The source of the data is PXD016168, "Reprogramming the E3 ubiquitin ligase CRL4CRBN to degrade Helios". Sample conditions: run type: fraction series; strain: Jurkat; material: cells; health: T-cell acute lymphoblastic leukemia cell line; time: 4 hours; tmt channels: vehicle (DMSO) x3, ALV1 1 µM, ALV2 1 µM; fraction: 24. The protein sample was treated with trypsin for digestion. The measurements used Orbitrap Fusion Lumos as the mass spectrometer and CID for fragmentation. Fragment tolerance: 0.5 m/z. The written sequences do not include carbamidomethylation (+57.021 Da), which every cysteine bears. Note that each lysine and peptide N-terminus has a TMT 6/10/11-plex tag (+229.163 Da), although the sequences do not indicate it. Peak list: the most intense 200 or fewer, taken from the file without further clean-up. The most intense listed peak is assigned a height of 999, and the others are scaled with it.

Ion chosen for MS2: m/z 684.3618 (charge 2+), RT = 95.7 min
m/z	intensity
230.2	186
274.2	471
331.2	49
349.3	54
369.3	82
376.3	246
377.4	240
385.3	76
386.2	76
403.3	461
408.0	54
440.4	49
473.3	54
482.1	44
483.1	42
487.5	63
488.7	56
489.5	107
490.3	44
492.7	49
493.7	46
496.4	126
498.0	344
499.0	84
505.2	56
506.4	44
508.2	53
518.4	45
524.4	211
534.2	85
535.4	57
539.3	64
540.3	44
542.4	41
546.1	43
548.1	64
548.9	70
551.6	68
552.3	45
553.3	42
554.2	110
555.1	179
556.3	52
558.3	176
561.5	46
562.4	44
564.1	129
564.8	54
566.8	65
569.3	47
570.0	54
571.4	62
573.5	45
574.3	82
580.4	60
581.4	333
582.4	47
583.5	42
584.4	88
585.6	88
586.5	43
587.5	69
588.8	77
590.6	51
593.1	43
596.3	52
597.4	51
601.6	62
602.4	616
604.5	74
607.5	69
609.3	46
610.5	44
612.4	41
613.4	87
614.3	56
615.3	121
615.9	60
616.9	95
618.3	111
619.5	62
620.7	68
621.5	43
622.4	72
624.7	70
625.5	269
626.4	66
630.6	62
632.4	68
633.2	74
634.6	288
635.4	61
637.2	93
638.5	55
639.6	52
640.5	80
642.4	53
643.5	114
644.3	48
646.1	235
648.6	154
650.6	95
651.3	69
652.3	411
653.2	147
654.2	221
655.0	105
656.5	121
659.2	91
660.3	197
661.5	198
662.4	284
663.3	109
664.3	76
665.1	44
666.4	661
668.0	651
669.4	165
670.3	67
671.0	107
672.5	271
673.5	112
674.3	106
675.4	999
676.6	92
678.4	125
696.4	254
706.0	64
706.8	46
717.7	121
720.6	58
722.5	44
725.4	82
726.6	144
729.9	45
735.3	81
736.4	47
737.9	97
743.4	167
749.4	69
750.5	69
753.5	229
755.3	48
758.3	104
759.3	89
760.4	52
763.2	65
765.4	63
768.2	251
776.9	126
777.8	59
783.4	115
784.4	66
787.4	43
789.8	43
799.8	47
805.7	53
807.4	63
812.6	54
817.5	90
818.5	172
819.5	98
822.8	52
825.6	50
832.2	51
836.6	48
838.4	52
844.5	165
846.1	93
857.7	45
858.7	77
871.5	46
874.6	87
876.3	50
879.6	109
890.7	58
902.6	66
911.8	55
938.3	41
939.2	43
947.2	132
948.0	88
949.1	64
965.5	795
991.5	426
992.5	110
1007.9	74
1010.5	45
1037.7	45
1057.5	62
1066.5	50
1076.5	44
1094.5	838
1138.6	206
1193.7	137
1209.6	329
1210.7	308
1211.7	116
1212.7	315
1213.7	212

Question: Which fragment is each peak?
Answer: 274.2 is y2 +VR; 403.3 is y3 +E; 615.3 is y5 +PD; 672.5 is y6 +G; 743.4 is y7 +A; 844.5 is y8 +T; 991.5 is y9 +F; 524.4 is b2 +FF; 625.5 is b3 +T; 696.4 is b4 +A; 753.5 is b5 +G; 965.5 is b7 +PD; 1094.5 is b8 +E; 1193.7 is b9 +V; 385.3 is y3-H2O; 607.5 is b3-H2O; 678.4 is b4-H2O; 1076.5 is b8-H2O; 349.3 is a1; 496.4 is a2 or y9++; 725.4 is y7-H2O or a5; 675.4 is precursor-H2O++; 626.4 is b3 isotope; 673.5 is y6 isotope; 992.5 is y9 isotope

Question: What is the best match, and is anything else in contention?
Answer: FFTAGPDEVR (99%)

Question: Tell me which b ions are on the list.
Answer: b2, b3, b4, b5, b7, b8 and b9.

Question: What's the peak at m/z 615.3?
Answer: That peak, m/z 615.3, is y5: the last 5 residues (PDEVR), charge 1+.